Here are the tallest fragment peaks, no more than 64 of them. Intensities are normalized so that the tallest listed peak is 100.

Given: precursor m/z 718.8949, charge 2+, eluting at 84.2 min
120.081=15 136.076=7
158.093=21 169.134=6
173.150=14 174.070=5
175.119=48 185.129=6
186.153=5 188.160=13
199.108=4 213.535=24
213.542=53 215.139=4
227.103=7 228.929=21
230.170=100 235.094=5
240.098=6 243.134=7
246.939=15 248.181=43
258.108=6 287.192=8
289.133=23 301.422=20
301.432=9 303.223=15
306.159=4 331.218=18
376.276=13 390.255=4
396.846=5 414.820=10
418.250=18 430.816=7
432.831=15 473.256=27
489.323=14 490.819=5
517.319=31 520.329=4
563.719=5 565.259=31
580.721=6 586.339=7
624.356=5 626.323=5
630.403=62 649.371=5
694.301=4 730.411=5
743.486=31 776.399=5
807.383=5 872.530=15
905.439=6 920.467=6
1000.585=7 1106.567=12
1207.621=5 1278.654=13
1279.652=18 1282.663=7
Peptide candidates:
  [+229.1629]-TSVLLEQMMR | high
Modified residues: a TMT 6/10/11-plex tag on the N-terminus; Calculated monoisotopic mass: 1435.7730 Da; Error: +1.6 ppm; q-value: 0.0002; Species: Mus musculus; Residues whose order the peaks leave open: none
Fragment annotation: y1 at 175.12; y2 at 306.16; y4 at 565.26; y5 at 694.30; y6 at 807.38; y7 at 920.47; y9 at 1106.57; b1 at 331.22; b2 at 418.25; b3 at 517.32; b4 at 630.40; b5 at 743.49; b6 at 872.53; b7 at 1000.59; y1-NH3 at 158.09; y2-NH3 at 289.13; a1 at 303.22; a2 at 390.26; a3 at 489.32; tag ion at 230.17

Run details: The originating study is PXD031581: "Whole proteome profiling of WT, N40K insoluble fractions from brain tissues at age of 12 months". Derived from Mus musculus. Recorded for this sample: run type: fraction series; material: hippocampus; time: 12 months of age; extract: RIPA-insoluble fraction (8 M urea, 2% SDS); tmt mix: wild type and N40K transgenic; fraction: 25. Digest: trypsin. The mass spectrometer used was Q Exactive HF, with HCD as the fragmentation method.